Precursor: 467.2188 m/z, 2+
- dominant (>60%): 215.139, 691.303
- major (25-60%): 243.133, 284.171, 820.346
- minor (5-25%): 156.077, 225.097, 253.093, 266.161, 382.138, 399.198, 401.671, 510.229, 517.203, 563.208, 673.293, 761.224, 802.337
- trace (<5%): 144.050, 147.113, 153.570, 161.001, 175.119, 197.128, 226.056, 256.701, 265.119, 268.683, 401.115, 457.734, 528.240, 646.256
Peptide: LEYEDHK
How sure: 0.99
Modifications: none | Molecular formula: C41H60N10O15 | Error: -1.0 ppm | Matched intensity: 87% | Backbone bonds with an ion: 6 of 6 | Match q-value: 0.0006 | Neutral mass: 932.423 Da | Stretches of unproven order: none
Peak assignments: 147.11: y1, 215.14: a2, 225.10: int(DH-CO), 243.13: b2, 253.09: int(DH), 266.16: y2-H2O, 284.17: y2, 382.14: int(EDH), 399.20: y3, 401.67: y6-H2O++, 510.23: y4-H2O, 528.24: y4, 673.29: y5-H2O, 691.30: y5, 802.34: y6-H2O, 820.35: y6

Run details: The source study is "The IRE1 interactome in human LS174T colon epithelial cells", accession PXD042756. Organism of origin: Homo sapiens. Recorded for this sample: strain: LS174T; material: colon epithelial cell line. The digesting enzyme was trypsin. The experiment used Q Exactive as its mass spectrometer. Charge deconvolution was applied to those fragments whose charge was readable.